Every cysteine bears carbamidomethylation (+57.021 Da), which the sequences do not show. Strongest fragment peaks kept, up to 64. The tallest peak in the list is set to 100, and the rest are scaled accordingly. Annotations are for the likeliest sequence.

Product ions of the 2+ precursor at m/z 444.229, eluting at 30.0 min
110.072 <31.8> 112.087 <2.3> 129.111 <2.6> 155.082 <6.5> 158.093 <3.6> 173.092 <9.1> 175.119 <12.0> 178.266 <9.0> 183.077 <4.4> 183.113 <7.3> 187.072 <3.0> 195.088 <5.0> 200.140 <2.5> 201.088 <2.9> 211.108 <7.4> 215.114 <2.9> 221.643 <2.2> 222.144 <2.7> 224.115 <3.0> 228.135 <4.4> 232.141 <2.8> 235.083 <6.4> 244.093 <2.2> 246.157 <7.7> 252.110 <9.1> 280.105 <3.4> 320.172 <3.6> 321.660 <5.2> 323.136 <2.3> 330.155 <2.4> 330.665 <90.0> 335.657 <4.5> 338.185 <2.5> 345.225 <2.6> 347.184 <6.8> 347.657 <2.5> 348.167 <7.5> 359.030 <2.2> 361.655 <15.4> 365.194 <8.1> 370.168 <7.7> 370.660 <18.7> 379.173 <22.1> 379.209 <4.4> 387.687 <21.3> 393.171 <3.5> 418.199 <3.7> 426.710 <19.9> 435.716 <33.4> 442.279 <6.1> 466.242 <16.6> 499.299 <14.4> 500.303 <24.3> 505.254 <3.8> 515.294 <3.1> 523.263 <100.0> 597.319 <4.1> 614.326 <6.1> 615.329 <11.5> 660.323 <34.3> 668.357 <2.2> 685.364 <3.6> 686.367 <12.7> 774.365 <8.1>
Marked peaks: 175.119 y1+ +R | 232.141 y2+ +G | 379.209 y3+ +F | 466.242 y4+ +S | 523.263 y5+ +G | 660.323 y6+ +H | 330.665 y6++ | 774.365 y7+ +N | 387.687 y7++ | 228.135 b2+ +LN | 365.194 b3+ +H | 158.093 y1-NH3+ | 215.114 y2-NH3+ | 505.254 y5-H2O+ | 321.660 y6-H2O++ | 379.173 y7-NH3++ | 211.108 b2-NH3+ | 347.184 b3-H2O+ | 348.167 b3-NH3+ | 200.140 a2+ | 435.716 p-NH3++ | 195.088 internal HG | 224.115 internal NH-CO | 252.110 internal NH | 110.072 H immonium | 112.087 R-NH3 immonium
Candidate peptides:
1. LNHGSFGR	99%
Chemical formula: C38H58N14O11 | Calculated mass: 886.4409 Da | Bonds covered: 7 of 7 | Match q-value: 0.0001 | From protein: DnaK suppressor protein (RHE_PC00110, Q2K1F6) | Neutral mass: 886.443 Da | Residues the ladder does not order: none

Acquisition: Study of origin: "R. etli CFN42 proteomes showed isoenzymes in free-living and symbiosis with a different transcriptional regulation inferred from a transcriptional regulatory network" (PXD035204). The biological source of the sample is Rhizobium etli CFN 42. Sample conditions: strain: CFN42; material: free-living cells; setting: free-living culture; time: 6 h growth; medium: minimal medium with ammonium chloride and succinate. Protease: trypsin. How were the spectra acquired? On LTQ, using HCD.